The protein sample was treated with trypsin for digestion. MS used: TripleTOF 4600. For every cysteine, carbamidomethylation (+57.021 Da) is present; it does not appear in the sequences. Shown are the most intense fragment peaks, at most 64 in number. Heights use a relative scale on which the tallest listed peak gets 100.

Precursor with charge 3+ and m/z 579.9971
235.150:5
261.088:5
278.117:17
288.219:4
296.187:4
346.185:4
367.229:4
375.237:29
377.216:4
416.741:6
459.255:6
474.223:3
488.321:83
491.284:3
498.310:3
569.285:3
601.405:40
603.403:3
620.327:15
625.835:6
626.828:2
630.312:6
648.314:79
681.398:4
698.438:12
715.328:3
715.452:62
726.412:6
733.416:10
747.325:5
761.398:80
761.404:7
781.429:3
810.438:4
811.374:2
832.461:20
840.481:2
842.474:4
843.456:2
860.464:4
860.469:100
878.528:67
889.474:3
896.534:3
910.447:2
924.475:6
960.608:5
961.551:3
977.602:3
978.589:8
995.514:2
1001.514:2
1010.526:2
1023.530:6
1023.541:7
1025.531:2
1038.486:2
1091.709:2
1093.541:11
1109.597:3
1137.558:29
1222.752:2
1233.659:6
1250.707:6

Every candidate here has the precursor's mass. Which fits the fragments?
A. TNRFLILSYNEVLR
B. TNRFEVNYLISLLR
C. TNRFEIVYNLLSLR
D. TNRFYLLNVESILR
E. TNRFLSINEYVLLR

TNRFEIVYNLLSLR, choice C.

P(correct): 99%
Fragment ions: 278.117 -> int(YN) | 375.237 -> y3 | 488.321 -> y4 | 569.285 -> b9++ | 601.405 -> y5 | 625.835 -> b10++ | 630.312 -> b5-H2O | 648.314 -> b5 | 715.452 -> y6 | 761.398 -> b6 | 860.464 -> b7 | 1023.530 -> b8 | 1137.558 -> b9